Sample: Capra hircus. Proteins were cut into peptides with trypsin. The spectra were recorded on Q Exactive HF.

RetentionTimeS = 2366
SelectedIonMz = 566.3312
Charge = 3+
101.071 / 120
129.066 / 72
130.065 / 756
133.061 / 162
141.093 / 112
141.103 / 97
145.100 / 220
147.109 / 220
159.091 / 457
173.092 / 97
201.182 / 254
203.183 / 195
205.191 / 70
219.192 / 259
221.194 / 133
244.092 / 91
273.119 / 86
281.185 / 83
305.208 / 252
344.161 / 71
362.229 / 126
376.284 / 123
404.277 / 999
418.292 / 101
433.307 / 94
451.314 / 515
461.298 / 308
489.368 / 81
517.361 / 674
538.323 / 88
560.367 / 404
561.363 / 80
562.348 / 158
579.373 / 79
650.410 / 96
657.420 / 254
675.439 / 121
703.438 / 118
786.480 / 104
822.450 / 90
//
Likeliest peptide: (itraq8)-VIWTAGDAQK(itraq8)
Estimated confidence: very high
Next best: none
Modifications: an iTRAQ 8-plex tag on the N-terminus and an iTRAQ 8-plex tag on K10
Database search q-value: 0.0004
Precursor neutral mass: 1695.972 Da
Residues the ladder does not order: T4-A5, G6-D7
Peak annotations: imm. Q (101.07); AG internal (129.07); imm. W (159.09); TA internal (173.09); AGD internal (244.09); whole tag (305.21); a1 (376.28); b1 (404.28); y1-H2O (433.31); y1 (451.31); a2 (489.37); b2 (517.36); y2-H2O (561.36); y2-NH3 (562.35); y2 (579.37); y3 (650.41); a3 (675.44); b3 (703.44); b4-H2O (786.48); y5 (822.45)